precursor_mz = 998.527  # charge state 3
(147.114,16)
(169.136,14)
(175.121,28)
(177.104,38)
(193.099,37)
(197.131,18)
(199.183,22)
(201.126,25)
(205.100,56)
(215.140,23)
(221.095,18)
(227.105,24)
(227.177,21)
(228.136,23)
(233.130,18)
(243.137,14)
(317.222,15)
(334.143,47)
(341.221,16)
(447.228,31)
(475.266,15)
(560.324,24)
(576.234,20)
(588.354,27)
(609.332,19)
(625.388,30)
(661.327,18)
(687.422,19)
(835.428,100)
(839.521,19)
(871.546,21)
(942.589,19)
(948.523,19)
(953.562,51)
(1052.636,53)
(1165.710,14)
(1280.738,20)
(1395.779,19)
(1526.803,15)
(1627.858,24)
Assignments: none made
Match: unassigned
Precursor neutral mass: 2992.559 Da

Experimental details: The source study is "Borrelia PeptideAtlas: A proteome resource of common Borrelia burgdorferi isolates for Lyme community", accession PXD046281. Taxon: Borreliella burgdorferi. Recorded for this sample: strain: B31; time: stationary phase; method: Q Exactive.